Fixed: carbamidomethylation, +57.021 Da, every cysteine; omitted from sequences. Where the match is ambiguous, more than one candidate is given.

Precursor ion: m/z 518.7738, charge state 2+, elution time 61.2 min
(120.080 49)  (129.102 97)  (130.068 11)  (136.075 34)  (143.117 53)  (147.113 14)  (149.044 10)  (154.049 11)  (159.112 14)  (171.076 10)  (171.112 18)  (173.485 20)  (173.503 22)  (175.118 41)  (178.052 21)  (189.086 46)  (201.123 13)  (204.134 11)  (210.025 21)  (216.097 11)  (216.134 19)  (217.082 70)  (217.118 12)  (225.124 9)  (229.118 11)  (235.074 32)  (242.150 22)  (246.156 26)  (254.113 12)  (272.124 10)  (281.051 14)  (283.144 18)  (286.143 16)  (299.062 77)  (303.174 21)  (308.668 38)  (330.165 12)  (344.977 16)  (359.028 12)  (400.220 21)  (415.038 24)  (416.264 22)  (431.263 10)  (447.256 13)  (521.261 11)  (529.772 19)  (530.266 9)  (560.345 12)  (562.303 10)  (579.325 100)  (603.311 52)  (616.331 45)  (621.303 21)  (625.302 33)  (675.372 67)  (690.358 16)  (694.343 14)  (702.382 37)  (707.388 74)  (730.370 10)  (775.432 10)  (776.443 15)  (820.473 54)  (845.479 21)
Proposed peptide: SELQYIQR
Estimated confidence: 0.99
Modifications: none
Mass error: -1.8 ppm
Share of listed intensity explained: 30%
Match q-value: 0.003
Protein: GEM-interacting protein (Gmip, Q6PGG2)
Residues: 220-227
Marked peaks: imm(Y) 136.075, y1 175.118, a2 189.086, b2 217.082, y2 303.174, b3 330.165, y3 416.264, y4-NH3 562.303, y4 579.325, y5-NH3 690.358, y5 707.388, y6 820.473

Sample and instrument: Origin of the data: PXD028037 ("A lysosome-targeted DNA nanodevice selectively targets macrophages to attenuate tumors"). Organism(s): Mus musculus. The digesting enzyme was trypsin. Acquired on Orbitrap Fusion Lumos with HCD.